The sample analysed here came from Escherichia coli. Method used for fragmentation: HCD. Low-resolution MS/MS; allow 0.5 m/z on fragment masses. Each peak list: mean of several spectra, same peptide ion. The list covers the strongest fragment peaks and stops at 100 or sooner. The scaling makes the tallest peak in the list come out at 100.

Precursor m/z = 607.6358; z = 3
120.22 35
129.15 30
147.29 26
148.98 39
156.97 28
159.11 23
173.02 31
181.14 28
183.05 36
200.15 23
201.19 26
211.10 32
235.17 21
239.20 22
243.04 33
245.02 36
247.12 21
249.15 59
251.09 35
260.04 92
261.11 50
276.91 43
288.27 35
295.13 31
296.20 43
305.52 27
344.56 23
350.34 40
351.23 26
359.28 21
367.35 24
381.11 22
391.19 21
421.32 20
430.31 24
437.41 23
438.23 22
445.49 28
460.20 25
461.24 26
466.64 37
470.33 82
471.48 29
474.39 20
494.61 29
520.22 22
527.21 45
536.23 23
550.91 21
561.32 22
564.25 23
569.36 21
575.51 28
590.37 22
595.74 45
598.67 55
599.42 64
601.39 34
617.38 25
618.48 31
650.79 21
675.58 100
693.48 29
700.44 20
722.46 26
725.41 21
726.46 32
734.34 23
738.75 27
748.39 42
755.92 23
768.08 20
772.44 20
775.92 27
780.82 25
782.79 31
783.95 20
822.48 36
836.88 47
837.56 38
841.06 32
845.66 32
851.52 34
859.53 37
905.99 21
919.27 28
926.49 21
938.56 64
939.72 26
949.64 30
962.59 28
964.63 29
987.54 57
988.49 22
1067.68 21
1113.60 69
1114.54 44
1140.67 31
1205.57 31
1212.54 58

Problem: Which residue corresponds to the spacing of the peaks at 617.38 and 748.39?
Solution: The residue matching the gap of 131.01 is methionine (M), residue mass 131.04.

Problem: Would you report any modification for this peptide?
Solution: Yes, methylthio (MMTS) blocking on C7.

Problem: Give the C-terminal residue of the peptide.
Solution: K = lysine.

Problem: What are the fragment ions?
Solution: 470.33 [y4] | 617.38 [y5] | 748.39 [y6] | 1113.60 [y9] | 1212.54 [y10] | 675.58 [y11^2] | 845.66 [y14^2] | 564.25 [y14^3] | 260.04 [b2] | 359.28 [b3] | 430.31 [y7-18^2] | 772.44 [b13-18^2 or y13-18^2] | 120.22 [imm F] | 471.48 [y4 iso1] | 1114.54 [y9 iso1]

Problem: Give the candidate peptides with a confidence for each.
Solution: MQVLHVC[+45.9877]SEMFPLLK
Confidence: 99%